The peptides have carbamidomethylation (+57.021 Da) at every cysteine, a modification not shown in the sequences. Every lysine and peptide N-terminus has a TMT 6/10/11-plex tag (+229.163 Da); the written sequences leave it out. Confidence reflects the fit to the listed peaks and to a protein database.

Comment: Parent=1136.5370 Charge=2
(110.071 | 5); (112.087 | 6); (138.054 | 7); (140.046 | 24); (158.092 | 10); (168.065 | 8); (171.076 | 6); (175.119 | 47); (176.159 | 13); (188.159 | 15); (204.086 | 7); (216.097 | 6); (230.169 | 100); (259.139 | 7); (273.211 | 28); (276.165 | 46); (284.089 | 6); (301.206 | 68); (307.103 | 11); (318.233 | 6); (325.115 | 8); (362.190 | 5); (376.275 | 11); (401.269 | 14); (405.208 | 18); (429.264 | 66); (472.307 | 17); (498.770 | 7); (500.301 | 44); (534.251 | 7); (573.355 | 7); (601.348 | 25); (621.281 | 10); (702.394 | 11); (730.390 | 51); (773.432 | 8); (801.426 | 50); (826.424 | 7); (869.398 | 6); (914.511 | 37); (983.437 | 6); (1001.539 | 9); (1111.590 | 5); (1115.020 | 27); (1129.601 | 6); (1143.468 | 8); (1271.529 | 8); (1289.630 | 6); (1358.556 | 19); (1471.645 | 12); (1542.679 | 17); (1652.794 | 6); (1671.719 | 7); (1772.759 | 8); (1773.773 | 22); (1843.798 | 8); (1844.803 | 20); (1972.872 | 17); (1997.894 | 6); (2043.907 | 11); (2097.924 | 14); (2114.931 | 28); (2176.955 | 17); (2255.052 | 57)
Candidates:
* AQATEALSQCNTFSEETR, probability 99%
Modifications: only the fixed ones | Intensity explained: 69% | Bonds covered: 16 of 17 | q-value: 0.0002 | Source protein: leucine--tRNA ligase (NEMVEDRAFT_v1g107058, A7S766) | Organism: Nematostella vectensis | Precursor neutral mass: 2271.059 Da | Stretches of unproven order: T12-F13
What each peak is: y1 = 175.119, y2 = 276.165, y3 = 405.208, y4 = 534.251, y5 = 621.281, y7 = 869.398, y8 = 983.437, y9 = 1143.468, y10 = 1271.529, y11 = 1358.556, y12 = 1471.645, y13 = 1542.679, y14 = 1671.719, y15 = 1772.759, y16 = 1843.798, b1 = 301.206, b2 = 429.264, b3 = 500.301, b4 = 601.348, b5 = 730.390, b6 = 801.426, b7 = 914.511, b8 = 1001.539, b9 = 1129.601, b10 = 1289.630, y1-NH3 = 158.092, y2-NH3 = 259.139, b9-H2O = 1111.590, a1 = 273.211, a2 = 401.269, a3 = 472.307, a4 = 573.355, a5 = 702.394, a6 = 773.432, int SQ = 216.097, Imm-R-NH3 = 112.087, tag ion = 230.169

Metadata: Species sampled: Nematostella vectensis. Sample conditions: material: decellularized mesoglea (extracellular matrix). The peptides result from digestion with trypsin. Source instrument: Q Exactive.